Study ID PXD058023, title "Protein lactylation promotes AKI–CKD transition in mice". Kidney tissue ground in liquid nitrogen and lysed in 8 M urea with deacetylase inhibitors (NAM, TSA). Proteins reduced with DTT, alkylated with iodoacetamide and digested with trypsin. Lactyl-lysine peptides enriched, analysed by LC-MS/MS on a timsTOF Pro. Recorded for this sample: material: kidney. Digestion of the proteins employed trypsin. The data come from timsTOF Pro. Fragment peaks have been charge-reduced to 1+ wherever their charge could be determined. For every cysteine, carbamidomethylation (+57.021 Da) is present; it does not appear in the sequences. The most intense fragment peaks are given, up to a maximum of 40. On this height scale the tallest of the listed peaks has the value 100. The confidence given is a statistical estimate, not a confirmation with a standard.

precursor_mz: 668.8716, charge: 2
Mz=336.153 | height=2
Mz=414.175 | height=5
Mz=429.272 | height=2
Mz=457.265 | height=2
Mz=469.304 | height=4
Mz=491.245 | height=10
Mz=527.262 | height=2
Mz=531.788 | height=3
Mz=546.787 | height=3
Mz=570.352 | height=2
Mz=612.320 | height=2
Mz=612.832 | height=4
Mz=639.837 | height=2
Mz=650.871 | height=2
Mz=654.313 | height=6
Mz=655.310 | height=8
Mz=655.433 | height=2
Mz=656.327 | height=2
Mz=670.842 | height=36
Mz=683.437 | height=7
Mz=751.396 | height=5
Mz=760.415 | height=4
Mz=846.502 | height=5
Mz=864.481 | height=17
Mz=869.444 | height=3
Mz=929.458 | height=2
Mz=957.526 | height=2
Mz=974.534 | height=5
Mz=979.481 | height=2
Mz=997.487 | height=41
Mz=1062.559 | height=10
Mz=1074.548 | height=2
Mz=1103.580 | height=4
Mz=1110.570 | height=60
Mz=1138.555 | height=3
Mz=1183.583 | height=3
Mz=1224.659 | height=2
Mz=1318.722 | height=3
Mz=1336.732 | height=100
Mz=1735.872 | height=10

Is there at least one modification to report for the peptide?
Yes, it has hydroxyisobutyrylation on K5.

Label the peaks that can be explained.
internal IEK[hydroxyisobutyryl] 457.265
b4 469.304
y4 491.245
y8-H2O++ 546.787
internal LIEK[hydroxyisobutyryl] 570.352
y5 654.313
b5 683.437
b6 846.502
b7-H2O 957.526
y7-H2O 979.481
y7 997.487
y8 1110.570
precursor 1336.732

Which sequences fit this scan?
1) LLIEK[hydroxyisobutyryl]YETNK, probable, 90%